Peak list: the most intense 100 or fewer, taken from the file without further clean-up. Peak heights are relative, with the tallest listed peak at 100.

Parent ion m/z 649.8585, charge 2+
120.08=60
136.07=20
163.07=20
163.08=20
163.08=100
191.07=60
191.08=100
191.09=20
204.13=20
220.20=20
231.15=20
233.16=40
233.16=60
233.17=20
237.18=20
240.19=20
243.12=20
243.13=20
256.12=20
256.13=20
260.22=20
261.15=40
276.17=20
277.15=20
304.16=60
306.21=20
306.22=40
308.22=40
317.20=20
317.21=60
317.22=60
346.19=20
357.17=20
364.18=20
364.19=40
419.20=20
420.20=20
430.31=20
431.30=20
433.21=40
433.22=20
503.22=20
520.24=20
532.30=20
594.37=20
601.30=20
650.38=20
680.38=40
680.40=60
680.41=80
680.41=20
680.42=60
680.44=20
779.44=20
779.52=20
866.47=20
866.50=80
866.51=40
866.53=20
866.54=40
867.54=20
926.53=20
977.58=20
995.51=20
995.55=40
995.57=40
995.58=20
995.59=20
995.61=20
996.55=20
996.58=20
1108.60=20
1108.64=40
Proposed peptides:
- [Carbamyl]-FLESVSYLLGK: 90%
Modified residues: carbamylation on the N-terminus
Chemical formula: C61H95N13O18
Calculated monoisotopic mass: 1297.6918 Da
Precursor mass error: +8.2 ppm
Share of listed intensity explained: 24%
Backbone bonds with an ion: 7 of 10
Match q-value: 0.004
Protein: Oxygen-evolving enhancer protein 2, chloroplastic (PSBP, P11471)
Location: 137-147
Protein's organism: Chlamydomonas reinhardtii
Observed mass: 1297.702 Da
Order taken from the database: S6-Y7, L9-K11
Labelled peaks:
a1	163.08
a2	276.17
b2	304.16
y3	317.22
y4	430.31
b3	433.21
b4	520.24
b5-H2O	601.30
y6	680.40
y8	866.50
y9	995.55
y10	1108.64

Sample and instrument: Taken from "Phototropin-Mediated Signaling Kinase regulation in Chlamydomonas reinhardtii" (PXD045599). The biological material was derived from Chlamydomonas reinhardtii. Digestion: trypsin. What were the spectra measured on? TripleTOF 5600.